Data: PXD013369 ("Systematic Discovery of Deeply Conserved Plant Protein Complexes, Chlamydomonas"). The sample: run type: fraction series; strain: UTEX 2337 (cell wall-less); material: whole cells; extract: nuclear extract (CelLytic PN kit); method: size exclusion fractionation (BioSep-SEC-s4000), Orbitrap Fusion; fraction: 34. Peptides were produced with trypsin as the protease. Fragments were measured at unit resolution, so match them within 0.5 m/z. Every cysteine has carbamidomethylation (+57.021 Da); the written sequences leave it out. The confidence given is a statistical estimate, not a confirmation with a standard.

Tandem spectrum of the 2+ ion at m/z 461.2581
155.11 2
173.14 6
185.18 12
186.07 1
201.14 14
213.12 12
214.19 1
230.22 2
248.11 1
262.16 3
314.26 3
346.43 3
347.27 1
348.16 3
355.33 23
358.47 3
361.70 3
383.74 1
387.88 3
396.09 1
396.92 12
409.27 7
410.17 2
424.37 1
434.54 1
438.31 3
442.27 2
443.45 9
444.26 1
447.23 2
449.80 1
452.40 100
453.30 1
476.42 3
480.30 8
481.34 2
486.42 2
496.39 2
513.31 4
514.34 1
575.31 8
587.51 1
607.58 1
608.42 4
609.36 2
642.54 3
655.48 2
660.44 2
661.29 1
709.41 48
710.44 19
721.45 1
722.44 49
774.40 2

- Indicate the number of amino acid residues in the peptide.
  Number of residues: 8.

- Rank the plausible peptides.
  LVTQAFSR, probability 99%

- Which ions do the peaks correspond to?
  262.16 y(2)
409.27 y(3)
480.30 y(4)
608.42 y(5)
709.41 y(6)
355.33 y(6)^2
213.12 b(2)
314.26 b(3)
442.27 b(4)
513.31 b(5)
660.44 b(6)
642.54 b(6)-18
185.18 a(2)
452.40 prec-18^2
410.17 y(3) iso1
481.34 y(4) iso1
514.34 b(5) iso1
609.36 y(5) iso1
661.29 b(6) iso1
710.44 y(6) iso1

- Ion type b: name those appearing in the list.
  b2, b3, b4, b5 and b6.

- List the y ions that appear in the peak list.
  y2, y3, y4, y5 and y6.